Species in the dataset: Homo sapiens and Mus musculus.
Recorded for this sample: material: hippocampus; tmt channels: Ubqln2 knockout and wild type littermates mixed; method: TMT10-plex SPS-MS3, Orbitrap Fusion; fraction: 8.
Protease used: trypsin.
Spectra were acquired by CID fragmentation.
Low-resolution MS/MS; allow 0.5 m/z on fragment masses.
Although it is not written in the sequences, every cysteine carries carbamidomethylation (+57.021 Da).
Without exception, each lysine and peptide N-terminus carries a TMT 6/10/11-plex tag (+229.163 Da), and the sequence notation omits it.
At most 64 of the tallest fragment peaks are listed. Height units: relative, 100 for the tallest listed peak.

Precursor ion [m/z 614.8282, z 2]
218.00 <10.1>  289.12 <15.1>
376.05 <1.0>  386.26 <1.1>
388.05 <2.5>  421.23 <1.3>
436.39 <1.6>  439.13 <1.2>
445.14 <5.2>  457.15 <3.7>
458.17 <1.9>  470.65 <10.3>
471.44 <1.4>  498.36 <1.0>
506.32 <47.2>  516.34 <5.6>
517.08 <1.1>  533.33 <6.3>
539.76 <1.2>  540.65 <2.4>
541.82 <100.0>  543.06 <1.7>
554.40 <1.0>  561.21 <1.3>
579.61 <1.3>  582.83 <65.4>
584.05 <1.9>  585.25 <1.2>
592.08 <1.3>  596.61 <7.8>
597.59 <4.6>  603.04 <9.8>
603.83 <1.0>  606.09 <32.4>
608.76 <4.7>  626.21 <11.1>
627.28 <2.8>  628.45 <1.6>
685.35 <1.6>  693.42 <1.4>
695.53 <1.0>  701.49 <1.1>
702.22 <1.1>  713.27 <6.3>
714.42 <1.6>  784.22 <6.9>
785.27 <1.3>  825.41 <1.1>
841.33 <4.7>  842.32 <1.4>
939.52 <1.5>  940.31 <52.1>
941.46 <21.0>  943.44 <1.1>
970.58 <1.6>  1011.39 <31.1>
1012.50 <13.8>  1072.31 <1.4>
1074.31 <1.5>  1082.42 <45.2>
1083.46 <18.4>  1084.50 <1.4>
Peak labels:
218.00	y2
289.12	y3
388.05	y4
445.14	y5
516.34	y6
603.04	y7
626.21	b5
784.22	b7
841.33	b8
940.31	b9
1011.39	b10
1082.42	b11
606.09	p-H2O 2+
627.28	b5 iso1
785.27	b7 iso1
842.32	b8 iso1
941.46	b9 iso1
1012.50	b10 iso1
1083.46	b11 iso1
Suggested sequence: GPNGASAGVAAQ
How sure: very high
Modifications: only the fixed ones | Calculated mass: 1227.6411 Da | Bond coverage: 7 of 11 | Precursor neutral mass: 1227.642 Da | Stretches of unproven order: G1-A5